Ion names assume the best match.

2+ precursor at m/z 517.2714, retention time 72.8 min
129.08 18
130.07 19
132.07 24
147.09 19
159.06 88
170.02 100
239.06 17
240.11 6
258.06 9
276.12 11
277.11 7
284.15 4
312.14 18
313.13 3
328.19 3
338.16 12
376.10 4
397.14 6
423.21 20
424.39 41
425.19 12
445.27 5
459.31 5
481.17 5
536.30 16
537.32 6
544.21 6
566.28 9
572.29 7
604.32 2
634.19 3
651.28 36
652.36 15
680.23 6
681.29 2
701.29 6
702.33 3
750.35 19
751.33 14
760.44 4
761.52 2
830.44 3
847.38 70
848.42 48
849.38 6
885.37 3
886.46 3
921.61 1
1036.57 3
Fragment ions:
| m/z | ion |
|---|---|
| 847.38 | y7 |
| 848.42 | y7 isotope |
| 424.39 | y7++ |
| 651.28 | y5 |
| 423.21 | y3 |
| 750.35 | y6 |
| 130.07 | y1-NH3 |
| 147.09 | y1 |
| 129.08 | y1-H2O |
| 536.30 | y4 |
| 652.36 | y5 isotope |
| 276.12 | y2 |
| 258.06 | y2-H2O |
| 537.32 | y4 isotope |
| 481.17 | b4-NH3 |
| 284.15 | b2 |
| 830.44 | y7-NH3 |
| 634.19 | y5-NH3 |
Best candidate: WPVDLFEK
Confidence: 99%
Mods: none; Matched intensity: 48%; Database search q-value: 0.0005; Residues the ladder does not order: none

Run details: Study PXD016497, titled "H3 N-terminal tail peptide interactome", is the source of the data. The sample was sourced from Xenopus laevis. Experimental condition: material: egg extract; extract: biotinylated H3.3 N-terminal tail peptide pull-down, streptavidin beads. Proteolysis: trypsin. The peptide ions were fragmented by HCD; the mass spectrometer was Orbitrap Fusion. Expect fragment mass errors of up to 0.5 m/z.